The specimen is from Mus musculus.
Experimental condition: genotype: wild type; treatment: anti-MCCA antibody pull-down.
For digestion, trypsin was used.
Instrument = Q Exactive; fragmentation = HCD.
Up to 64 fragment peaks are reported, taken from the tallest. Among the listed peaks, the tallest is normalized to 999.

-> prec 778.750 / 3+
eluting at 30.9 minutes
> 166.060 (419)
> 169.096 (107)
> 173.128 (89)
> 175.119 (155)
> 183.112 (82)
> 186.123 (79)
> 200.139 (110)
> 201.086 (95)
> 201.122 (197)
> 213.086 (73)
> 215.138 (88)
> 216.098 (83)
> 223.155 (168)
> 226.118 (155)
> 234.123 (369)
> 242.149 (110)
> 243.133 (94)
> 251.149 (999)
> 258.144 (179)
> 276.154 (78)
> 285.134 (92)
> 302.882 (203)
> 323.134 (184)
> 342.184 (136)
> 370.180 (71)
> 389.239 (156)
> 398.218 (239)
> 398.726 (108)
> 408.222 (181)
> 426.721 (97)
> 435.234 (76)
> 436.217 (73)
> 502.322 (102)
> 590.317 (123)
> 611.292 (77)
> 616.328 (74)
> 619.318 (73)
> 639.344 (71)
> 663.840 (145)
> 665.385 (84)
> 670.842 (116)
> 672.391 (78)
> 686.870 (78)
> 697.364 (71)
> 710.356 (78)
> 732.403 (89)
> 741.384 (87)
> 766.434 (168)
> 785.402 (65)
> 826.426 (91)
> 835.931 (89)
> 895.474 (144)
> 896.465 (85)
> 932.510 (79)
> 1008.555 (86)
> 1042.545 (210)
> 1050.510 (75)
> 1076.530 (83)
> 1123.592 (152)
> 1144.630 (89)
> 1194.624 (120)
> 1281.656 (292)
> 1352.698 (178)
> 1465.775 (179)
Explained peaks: 276.15: y2 +EK, 389.24: y3 +L, 502.32: y4 +L, 665.39: y5 +Y, 766.43: y6 +T, 895.47: y7 +E, 1008.56: y8 +I, 1123.59: y9 +D, 1194.62: y10 +A, 1281.66: y11 +S, 1352.70: y12 +A, 1465.78: y13 +L, 1042.55: y19++, 251.15: b2 +IH, 398.22: b3 +F, 435.23: b8++, 663.84: b13++, 258.14: y2-H2O, 896.47: y16-NH3++, 426.72: b8-NH3++, 826.43: b16-H2O++, 223.16: a2, 215.14: internal IE-CO, 243.13: internal IE, 285.13: internal HF
Peptide: IHFGATGK[Carbamidomethyl]LASADIETYLLEK
Match probability: 0.70